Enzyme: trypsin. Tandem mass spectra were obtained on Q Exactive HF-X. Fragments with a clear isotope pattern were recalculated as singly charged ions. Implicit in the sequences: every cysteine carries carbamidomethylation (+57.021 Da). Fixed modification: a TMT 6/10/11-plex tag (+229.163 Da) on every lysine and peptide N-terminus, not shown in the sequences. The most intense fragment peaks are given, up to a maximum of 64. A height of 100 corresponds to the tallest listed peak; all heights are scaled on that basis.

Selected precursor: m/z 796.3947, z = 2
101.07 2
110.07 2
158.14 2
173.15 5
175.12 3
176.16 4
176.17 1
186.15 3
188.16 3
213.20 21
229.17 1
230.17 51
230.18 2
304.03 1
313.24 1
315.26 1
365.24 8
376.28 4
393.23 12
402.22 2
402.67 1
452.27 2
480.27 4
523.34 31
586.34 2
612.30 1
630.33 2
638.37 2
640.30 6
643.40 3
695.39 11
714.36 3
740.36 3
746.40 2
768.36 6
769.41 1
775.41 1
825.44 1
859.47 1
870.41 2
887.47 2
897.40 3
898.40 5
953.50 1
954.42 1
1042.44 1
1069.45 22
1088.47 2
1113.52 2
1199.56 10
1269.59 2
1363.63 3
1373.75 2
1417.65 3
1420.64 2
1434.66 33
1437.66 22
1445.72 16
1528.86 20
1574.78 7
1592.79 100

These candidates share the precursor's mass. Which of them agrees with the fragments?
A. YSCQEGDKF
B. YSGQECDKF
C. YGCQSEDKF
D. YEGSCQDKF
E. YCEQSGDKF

A

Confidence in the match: 0.99
Annotated peaks: 523.34 = y2; 638.37 = y3; 695.39 = y4; 1199.56 = y8; 393.23 = b1; 480.27 = b2; 640.30 = b3; 768.36 = b4; 897.40 = b5; 954.42 = b6; 1069.45 = b7; 365.24 = a1; 452.27 = a2; 612.30 = a3; 740.36 = a4; 101.07 = imm. Q; 230.17 = tag ion